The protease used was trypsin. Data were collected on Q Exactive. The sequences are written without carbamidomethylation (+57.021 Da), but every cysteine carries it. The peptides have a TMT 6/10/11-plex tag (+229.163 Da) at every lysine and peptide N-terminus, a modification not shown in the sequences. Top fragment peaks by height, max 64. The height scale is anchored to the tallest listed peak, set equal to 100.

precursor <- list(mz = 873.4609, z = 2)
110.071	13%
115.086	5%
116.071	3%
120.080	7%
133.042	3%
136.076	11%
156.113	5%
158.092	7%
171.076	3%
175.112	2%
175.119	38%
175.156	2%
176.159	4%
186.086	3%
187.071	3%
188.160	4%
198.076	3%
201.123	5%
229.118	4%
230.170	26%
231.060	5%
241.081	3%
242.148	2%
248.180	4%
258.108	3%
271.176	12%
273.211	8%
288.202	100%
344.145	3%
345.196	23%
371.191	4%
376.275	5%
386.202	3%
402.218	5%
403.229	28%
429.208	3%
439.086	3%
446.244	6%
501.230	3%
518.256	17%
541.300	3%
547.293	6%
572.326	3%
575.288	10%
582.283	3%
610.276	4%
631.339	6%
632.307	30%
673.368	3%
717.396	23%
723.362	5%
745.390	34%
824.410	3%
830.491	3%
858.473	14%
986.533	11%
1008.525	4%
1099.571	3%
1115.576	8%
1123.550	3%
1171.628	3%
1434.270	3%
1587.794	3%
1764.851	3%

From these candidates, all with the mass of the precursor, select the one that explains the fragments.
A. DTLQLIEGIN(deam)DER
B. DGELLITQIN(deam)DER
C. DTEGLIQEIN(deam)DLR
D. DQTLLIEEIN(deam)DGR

C. b and y ion matches: 3 for A, 3 for B, 14 for C and 4 for D.

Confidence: almost certain
Identified fragments:
m/z 175.119: y(1)
m/z 288.202: y(2)
m/z 403.229: y(3)
m/z 518.256: y(4)
m/z 631.339: y(5)
m/z 1171.628: y(10)
m/z 345.196: b(1)
m/z 446.244: b(2)
m/z 575.288: b(3)
m/z 632.307: b(4)
m/z 745.390: b(5)
m/z 858.473: b(6)
m/z 986.533: b(7)
m/z 1115.576: b(8)
m/z 158.092: y(1)-NH3
m/z 271.176: y(2)-NH3
m/z 386.202: y(3)-NH3
m/z 501.230: y(4)-NH3
m/z 547.293: a(3)
m/z 717.396: a(5)
m/z 187.071: EG internal
m/z 201.123: IN(deam)-CO internal
m/z 229.118: IN(deam) internal
m/z 231.060: N(deam)D internal
m/z 242.148: IQ internal
m/z 258.108: QE internal
m/z 344.145: IN(deam)D internal
m/z 371.191: IQE internal
m/z 230.170: whole tag